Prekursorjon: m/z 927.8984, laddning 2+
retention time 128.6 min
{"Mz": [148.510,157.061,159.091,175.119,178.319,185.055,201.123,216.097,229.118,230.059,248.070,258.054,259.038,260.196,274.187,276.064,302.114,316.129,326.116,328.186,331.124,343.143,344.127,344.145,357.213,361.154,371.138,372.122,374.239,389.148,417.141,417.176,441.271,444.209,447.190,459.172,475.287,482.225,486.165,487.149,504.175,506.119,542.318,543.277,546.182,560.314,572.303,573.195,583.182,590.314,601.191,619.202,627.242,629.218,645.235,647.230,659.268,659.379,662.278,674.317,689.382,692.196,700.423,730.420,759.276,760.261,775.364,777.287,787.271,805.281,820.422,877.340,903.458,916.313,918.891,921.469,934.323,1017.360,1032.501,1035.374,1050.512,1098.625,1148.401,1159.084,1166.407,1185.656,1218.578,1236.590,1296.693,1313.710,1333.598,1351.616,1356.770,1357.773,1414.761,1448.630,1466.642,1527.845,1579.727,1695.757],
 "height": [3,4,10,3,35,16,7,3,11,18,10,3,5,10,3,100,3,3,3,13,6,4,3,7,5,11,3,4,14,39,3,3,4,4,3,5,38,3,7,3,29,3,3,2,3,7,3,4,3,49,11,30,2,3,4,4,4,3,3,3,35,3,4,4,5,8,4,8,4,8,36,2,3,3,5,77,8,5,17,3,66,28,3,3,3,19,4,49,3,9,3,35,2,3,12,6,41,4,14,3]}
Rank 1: C(+57.02)DLDDWETMVDTNIK (99%)
Elemental formula: C77H119N19O30S2; Calculated mass: 1853.7812 Da; Intensity explained: 75%; Bond coverage: 12 of 14; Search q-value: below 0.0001; Order not fixed by the main ion series: C1-D2, I14-K15
Fragment assignments: 159.091 = imm W, 201.123 = internal DL-CO, 216.097 = internal TN, 229.118 = internal DL, 248.070 = a2+, 258.054 = b2-H2O+, 260.196 = y2+, 276.064 = b2+, 302.114 = internal DW, 316.129 = internal WE, 331.124 = internal DTN, 344.145 = internal DLD, 357.213 = y3-NH3+, 361.154 = a3+, 371.138 = b3-H2O+, 374.239 = y3+, 389.148 = b3+, 417.141 = internal DDW, 417.176 = internal WET, 444.209 = internal DTNI, 447.190 = internal TMVD, 459.172 = internal DLDD, 475.287 = y4+, 486.165 = b4-H2O+, 504.175 = b4+, 546.182 = internal DDWE, 572.303 = y5-H2O+, 590.314 = y5+, 601.191 = b5-H2O+, 619.202 = b5+, 689.382 = y6+, 777.287 = a6+, 787.271 = b6-H2O+, 805.281 = b6+, 820.422 = y7+, 903.458 = y8-H2O+, 916.313 = b7-H2O+, 918.891 = parent-H2O++, 921.469 = y8+, 934.323 = b7+, 1017.360 = b8-H2O+, 1032.501 = y9-H2O+, 1035.374 = b8+, 1050.512 = y9+, 1148.401 = b9-H2O+, 1166.407 = b9+, 1218.578 = y10-H2O+, 1236.590 = y10+, 1333.598 = y11-H2O+, 1351.616 = y11+, 1448.630 = y12-H2O+, 1466.642 = y12+, 1579.727 = y13+

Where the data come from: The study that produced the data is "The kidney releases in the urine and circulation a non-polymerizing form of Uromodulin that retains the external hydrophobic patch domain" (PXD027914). The proteins had been digested by trypsin. The experiment used HCD for fragmentation.